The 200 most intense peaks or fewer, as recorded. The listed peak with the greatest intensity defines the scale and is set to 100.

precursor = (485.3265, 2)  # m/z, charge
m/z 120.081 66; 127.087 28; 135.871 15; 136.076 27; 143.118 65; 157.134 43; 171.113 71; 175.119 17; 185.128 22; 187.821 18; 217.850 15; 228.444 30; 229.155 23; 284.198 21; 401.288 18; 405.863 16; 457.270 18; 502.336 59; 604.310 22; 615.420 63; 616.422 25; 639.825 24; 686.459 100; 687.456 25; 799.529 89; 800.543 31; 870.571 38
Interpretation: VALALTLLR (highly likely, 90%); else VAIALTLLR (less likely, 10%)
Mass alone cannot separate the I and L versions.
Chemical formula: C45H84N12O11
Calculated monoisotopic mass: 968.6383 Da
Intensity explained: 57%
Backbone bonds with an ion: 7 of 8
Fragment ions (best match):
y1 +R 175.119
y3 +LL 401.288
y4 +T 502.336
y5 +L 615.420
y6 +A 686.459
y8 +AL 870.571
b2 +VA 171.113
b3 +L 284.198
a2 143.118
internal AL-CO 157.134
internal AL 185.128
y5 iso1 616.422
y6 iso1 687.456

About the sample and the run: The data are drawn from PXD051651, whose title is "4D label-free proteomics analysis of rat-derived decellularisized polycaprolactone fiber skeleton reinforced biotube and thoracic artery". Source organism: Rattus norvegicus. The study profiles the proteins in two decellularized rat-derived scaffolds to judge their capacity to induce vascular regeneration as vascular grafts. It compares a decellularized polycaprolactone fiber skeleton reinforced biotube with decellularized thoracic artery using label-free proteomics. Sample conditions: material: decellularized polycaprolactone fiber reinforced biotube. Peptides were produced with trypsin as the protease. Instrument and fragmentation method: Orbitrap Fusion, HCD.